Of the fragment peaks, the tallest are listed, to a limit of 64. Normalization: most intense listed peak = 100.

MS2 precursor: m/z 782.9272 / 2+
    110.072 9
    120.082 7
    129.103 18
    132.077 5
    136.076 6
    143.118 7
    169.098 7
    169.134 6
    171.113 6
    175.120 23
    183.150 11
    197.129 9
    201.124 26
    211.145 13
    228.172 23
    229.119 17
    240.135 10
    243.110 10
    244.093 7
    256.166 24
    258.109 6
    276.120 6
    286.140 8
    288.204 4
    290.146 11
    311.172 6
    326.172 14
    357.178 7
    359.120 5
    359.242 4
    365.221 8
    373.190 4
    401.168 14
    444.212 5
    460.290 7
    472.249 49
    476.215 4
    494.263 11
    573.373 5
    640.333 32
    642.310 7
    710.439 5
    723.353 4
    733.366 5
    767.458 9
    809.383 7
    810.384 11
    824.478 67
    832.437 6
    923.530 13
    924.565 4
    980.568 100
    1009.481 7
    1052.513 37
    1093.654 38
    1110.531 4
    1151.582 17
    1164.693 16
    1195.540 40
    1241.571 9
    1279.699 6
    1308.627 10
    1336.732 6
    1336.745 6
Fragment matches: 175.12 y1, 288.20 y2, 359.24 y3, 460.29 y4, 573.37 y5, 710.44 y6, 767.46 y7, 824.48 y8, 980.57 y10, 1093.65 y11, 1164.69 y12, 1279.70 y13, 1336.73 y14, 229.12 b2, 286.14 b3, 401.17 b4, 642.31 b7, 201.12 a2, 143.12 int. LG-CO, 171.11 int. LG, 244.09 int. GDA, 357.18 int. LGDA, 110.07 H immonium
Possible identities: {"DLGDALGVGGHLTALR": "99%"}
Modifications: none; Molecular formula: C67H113N21O22; Precursor error: +1.9 ppm; Matched intensity: 45%; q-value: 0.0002; From protein: tRNA pseudouridine synthase B (truB, A0ABY3YX29); Species: Streptomyces rimosus; Measured neutral mass: 1563.840 Da

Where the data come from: The sample was sourced from Streptomyces rimosus subsp. rimosus. Proteins were digested with trypsin. Spectrometer: Q Exactive HF. These are deconvoluted peaks, so an ion of higher charge, the precursor included, can appear at its 1+ m/z.